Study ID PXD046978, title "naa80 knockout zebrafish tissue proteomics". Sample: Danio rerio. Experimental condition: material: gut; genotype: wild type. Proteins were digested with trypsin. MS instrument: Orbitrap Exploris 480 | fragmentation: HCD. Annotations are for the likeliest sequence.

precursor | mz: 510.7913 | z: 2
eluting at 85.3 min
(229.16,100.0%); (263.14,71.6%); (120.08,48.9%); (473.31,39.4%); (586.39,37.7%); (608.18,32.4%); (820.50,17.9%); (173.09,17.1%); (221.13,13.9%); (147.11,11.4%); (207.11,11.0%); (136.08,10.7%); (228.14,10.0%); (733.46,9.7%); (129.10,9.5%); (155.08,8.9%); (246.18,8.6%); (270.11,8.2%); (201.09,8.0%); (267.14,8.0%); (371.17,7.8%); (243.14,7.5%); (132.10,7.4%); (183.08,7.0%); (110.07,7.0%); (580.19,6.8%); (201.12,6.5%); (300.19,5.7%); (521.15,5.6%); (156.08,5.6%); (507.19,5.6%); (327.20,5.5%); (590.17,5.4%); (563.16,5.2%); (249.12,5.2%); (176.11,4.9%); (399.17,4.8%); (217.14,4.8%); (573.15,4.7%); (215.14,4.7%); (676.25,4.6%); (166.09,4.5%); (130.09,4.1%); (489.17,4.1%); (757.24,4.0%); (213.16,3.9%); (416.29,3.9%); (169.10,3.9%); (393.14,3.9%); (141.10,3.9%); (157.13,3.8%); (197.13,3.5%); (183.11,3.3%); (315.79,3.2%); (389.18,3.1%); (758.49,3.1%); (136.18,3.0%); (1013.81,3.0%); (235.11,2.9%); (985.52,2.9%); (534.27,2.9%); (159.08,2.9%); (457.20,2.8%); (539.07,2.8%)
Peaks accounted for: 147.11 y1+; 246.18 y2+; 416.29 y4+; 473.31 y5+; 586.39 y6+; 733.46 y7+; 820.50 y8+; 201.09 b2+; 129.10 y1-H2O+; 130.09 y1-NH3+; 229.16 y2-NH3+; 183.08 b2-H2O+; 270.11 b3-H2O+; 173.09 a2+; 159.08 internal AS; 207.11 internal SF-CO; 213.16 internal LV; 228.14 internal IGG; 235.11 internal SF; 327.20 internal GGLV; 120.08 Imm-F
Match: EASFIGGLVK (prob. 99%)
Formula: C47H77N11O14 | Calculated mass: 1019.5651 Da | Precursor mass error: +2.8 ppm | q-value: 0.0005 | Termini: one end was not made by the enzyme